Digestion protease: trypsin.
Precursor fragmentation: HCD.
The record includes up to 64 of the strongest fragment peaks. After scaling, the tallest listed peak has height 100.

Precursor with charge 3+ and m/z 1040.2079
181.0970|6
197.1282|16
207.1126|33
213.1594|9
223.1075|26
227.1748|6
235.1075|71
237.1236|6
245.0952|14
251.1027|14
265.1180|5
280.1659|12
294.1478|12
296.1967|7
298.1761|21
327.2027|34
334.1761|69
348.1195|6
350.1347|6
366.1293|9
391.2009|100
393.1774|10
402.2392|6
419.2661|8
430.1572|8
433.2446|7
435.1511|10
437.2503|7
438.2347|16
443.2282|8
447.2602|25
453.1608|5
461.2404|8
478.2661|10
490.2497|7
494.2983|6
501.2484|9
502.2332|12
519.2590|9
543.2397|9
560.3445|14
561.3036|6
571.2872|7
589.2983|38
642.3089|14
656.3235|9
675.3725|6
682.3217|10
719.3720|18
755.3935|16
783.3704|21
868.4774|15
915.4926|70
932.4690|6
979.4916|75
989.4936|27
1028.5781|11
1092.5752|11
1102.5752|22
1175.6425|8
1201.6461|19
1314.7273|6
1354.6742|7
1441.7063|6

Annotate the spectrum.
294.1478 (y2) | 391.2009 (y3) | 519.2590 (y4) | 682.3217 (y5) | 783.3704 (y6) | 979.4916 (y8) | 490.2497 (y8 2+) | 1092.5752 (y9) | 1354.6742 (y11) | 1441.7063 (y12) | 235.1075 (b2) | 334.1761 (b3) | 447.2602 (b4) | 560.3445 (b5) | 675.3725 (b6) | 932.4690 (b8) | 989.4936 (b9) | 1102.5752 (b10) | 1201.6461 (b11) | 1314.7273 (b12) | 327.2027 (y3-CH4SO) | 501.2484 (y4-H2O) | 502.2332 (y4-NH3) | 719.3720 (y6-CH4SO) | 915.4926 (y8-CH4SO) | 1028.5781 (y9-CH4SO) | 1175.6425 (y10-CH4SO) | 207.1126 (a2) | 419.2661 (a4) | 197.1282 (int PV) | 213.1594 (int VL) | 223.1075 (int SY-CO) | 227.1748 (int LI) | 237.1236 (int TY-CO) | 245.0952 (int PM[+15.9949]) | 251.1027 (int SY) | 265.1180 (int TY) | 280.1659 (int PVT-H2O) | 298.1761 (int PVT) | 348.1195 (int YSD-H2O) | 350.1347 (int SDF) | 366.1293 (int YSD) | 393.1774 (int TYQ) | 430.1572 (int DEQG) | 453.1608 (int SYSD) | 461.2404 (int PVTY) | 589.2983 (int PVTYQ)

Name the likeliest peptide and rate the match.
AYVLIDEQGLVLLSYSDFLPVTYQPM[+15.9949]K
Match confidence: secure, 99%

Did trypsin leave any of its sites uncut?
There are none.

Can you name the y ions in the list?
y2, y3, y4, y5, y6, y8, y9, y11 and y12.

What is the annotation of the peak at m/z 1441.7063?
At m/z 1441.7063: y12, corresponding to the last 12 residues (SDFLPVTYQPMK), charge 1+.

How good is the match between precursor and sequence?
Against the calculated m/z of 1040.2068, the error is +1.1 ppm.